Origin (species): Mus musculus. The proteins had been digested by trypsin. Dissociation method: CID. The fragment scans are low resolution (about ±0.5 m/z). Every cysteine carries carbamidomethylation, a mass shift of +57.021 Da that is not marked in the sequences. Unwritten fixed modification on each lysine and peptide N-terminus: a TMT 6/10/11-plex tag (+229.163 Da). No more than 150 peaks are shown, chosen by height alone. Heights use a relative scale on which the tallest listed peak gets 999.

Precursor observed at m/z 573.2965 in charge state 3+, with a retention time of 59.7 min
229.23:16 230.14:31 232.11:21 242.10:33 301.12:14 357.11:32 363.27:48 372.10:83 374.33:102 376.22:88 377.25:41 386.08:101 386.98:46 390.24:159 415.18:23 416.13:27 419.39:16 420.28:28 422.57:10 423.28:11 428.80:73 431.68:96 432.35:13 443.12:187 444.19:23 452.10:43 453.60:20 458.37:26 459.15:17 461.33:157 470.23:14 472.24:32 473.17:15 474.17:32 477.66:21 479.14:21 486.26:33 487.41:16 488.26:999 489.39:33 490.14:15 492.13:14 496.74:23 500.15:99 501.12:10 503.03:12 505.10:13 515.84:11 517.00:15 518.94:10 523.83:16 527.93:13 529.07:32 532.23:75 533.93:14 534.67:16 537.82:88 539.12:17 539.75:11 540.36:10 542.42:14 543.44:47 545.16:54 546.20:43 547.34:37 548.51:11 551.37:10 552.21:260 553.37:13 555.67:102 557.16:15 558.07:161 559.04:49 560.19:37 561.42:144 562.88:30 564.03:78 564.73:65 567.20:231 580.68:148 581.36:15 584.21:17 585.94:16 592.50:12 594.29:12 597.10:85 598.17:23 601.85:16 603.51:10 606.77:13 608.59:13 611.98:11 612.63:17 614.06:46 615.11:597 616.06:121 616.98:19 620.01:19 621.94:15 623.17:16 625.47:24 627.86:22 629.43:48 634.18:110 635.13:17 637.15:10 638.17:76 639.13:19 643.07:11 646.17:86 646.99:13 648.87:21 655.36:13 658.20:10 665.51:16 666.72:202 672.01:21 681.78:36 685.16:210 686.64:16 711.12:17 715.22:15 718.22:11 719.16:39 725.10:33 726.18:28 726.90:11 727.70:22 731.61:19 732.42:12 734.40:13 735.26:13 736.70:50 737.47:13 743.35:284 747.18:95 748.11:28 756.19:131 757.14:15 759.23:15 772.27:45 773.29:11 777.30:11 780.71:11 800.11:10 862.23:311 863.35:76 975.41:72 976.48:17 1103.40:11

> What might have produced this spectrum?
SVSMLDLQGDGPGGR, 99%

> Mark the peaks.
488.26 -> b7^2+, 615.11 -> y7, 862.23 -> b6, 552.21 -> b8^2+, 567.20 -> precursor-18^3+, 666.72 -> b11^2+, 443.12 -> y5, 558.07 -> y6, 580.68 -> b9^2+, 616.06 -> y7 13C, 634.18 -> b4, 386.08 -> y4, 431.68 -> b6^2+, 747.18 -> b5, 597.10 -> y7-18, 372.10 -> y8^2+, 863.35 -> b6 13C, 638.17 -> b10^2+, 975.41 -> b7, 559.04 -> y6 13C, 772.27 -> b14^2+, 748.11 -> b5 13C, 416.13 -> b2, 598.17 -> y7-18 13C, 444.19 -> y5 13C, 232.11 -> y2, 635.13 -> b4 13C, 976.48 -> b7 13C

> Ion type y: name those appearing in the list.
y2, y4, y5, y6, y7 and y8.

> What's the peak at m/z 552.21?
It is b8^2+ at m/z 552.21: the first 8 residues (SVSMLDLQ), charge 2+.

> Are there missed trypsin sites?
None were missed.

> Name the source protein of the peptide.
Ras/Rap GTPase-activating protein SynGAP (Syngap1, F6SEU4), residues 840 to 854.